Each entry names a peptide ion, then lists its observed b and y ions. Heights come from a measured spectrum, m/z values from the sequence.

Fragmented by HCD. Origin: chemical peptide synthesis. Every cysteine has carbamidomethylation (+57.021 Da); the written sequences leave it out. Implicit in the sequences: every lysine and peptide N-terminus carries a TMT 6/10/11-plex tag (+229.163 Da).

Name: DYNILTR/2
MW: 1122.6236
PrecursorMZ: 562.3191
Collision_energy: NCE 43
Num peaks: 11
175.119 77 y1
276.167 11 y2
345.197 37 b1
389.251 8 y3
502.335 5 y4
508.260 27 b2
616.378 4 y5
622.303 100 b3
735.387 30 b4
779.441 31 y6
848.472 6 b5

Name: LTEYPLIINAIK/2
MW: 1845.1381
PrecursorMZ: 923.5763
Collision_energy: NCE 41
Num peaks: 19
343.254 46 b1
376.276 61 y1
444.302 33 b2
489.360 25 y2
560.397 20 y3
573.345 100 b3
674.440 26 y4
736.408 59 b4
787.524 19 y5
833.461 14 b5
900.608 7 y6
946.545 31 b6
1013.692 2 y7
1059.629 14 b7
1110.745 12 y8
1172.713 4 b8
1273.808 2 y9
1286.756 3 b9
1357.793 2 b10

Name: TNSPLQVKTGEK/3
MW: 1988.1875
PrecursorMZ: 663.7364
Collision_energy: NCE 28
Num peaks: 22
331.218 14 b1
376.276 21 y1
445.261 12 b2
505.318 5 y2
510.826 9 y5++
532.293 23 b3
560.361 9 y6++
562.340 16 y3
663.387 100 y4
680.932 2 y8++
714.435 9 b9++
729.458 20 y9++
742.430 12 b5
772.974 9 y10++
807.467 6 b11++
829.996 9 y11++
870.488 13 b6
969.557 8 b7
1020.645 11 y5
1119.714 6 y6
1247.772 3 y7
1457.909 3 y9

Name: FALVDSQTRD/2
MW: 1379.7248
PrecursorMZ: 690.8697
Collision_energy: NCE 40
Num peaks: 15
290.146 7 y2
377.239 47 b1
391.194 6 y3
448.276 53 b2
561.360 58 b3
606.284 100 y5
624.351 9 b9++
660.428 19 b4
721.311 6 y6
775.455 46 b5
820.380 6 y7
862.487 10 b6
933.464 9 y8
990.546 5 b7
1004.501 17 y9

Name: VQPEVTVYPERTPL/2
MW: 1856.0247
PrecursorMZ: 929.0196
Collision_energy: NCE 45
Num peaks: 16
229.155 31 y2
329.239 100 b1
330.202 3 y3
457.297 68 b2
486.303 13 y4
683.393 31 b4
712.399 9 y6
782.461 14 b5
875.462 4 y7
883.509 16 b6
974.531 4 y8
982.577 5 b7
1075.578 3 y9
1145.640 3 b8
1174.647 3 y10
1400.742 6 y12

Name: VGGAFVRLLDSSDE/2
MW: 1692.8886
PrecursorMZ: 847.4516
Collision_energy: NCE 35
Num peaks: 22
148.060 2 y1
263.087 5 y2
329.239 23 b1
350.119 2 y3
386.260 6 b2
437.151 1 y4
443.282 4 b3
458.782 13 b7++
514.319 9 b4
515.324 5 b8++
571.866 7 b9++
629.379 100 b10++
661.387 18 b5
672.896 4 b11++
716.411 4 b12++
760.456 8 b6
773.925 51 b13++
934.448 2 y8
1033.516 1 y9
1180.584 2 y10
1308.643 2 y12
1365.664 10 y13

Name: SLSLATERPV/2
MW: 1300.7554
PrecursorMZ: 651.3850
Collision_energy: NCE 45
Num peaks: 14
118.086 6 y1
215.139 100 y2
317.202 57 b1
371.240 29 y3
393.229 9 y7++
430.286 28 b2
517.318 80 b3
544.319 20 b8++
630.402 60 b4
672.367 7 y6
701.440 52 b5
802.487 14 b6
872.484 10 y8
931.530 15 b7

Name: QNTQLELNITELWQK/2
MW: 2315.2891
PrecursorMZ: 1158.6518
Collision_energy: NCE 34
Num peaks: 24
358.229 60 b1
376.276 100 y1
472.272 46 b2
504.334 84 y2
573.319 37 b3
690.414 87 y3
701.378 72 b4
803.498 49 y4
814.462 54 b5
932.540 19 y5
943.505 74 b6
1033.588 42 y6
1056.589 36 b7
1146.672 17 y7
1170.632 33 b8
1260.715 24 y8
1283.716 17 b9
1373.799 17 y9
1384.763 8 b10
1502.842 11 y10
1513.806 9 b11
1615.926 6 y11
1626.890 7 b12
1941.028 2 b14

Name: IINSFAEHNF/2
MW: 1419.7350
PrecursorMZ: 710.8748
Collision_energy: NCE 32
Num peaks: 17
166.086 1 y1
280.129 5 y2
343.254 7 b1
417.188 19 y3
456.338 6 b2
546.231 3 y4
570.381 7 b3
571.314 35 b8++
617.268 2 y5
628.335 33 b9++
657.413 18 b4
804.482 26 b5
875.519 39 b6
965.411 1 y8
1004.561 100 b7
1078.495 2 y9
1141.620 4 b8

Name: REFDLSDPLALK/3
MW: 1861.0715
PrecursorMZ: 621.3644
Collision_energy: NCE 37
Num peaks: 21
258.161 3 b2++
376.276 30 y1
385.771 3 y5++
386.271 4 b1
389.208 42 b4++
445.750 4 b5++
489.266 8 b6++
489.360 31 y2
546.780 100 b7++
560.397 49 y3
595.306 15 b8++
651.848 6 b9++
673.481 14 y4
687.367 4 b10++
770.534 38 y5
777.409 9 b4
885.561 1 y6
890.493 2 b5
977.525 2 b6
1085.677 2 y8
1092.552 18 b7

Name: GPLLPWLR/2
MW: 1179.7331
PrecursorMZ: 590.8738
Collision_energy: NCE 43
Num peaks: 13
175.119 65 y1
287.192 24 b1
288.203 7 y2
384.244 4 b2
474.282 2 y3
497.328 65 b3
571.335 27 y4
610.413 100 b4
684.419 5 y5
707.465 4 b5
797.503 3 y6
893.545 8 b6
894.556 13 y7

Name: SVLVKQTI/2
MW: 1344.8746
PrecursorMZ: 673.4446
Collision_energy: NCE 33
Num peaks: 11
317.202 32 b1
416.271 40 b2
493.344 58 b5++
529.355 44 b3
557.373 86 b6++
607.897 100 b7++
628.423 43 b4
718.466 49 y4
817.534 29 y5
930.619 33 y6
1029.687 19 y7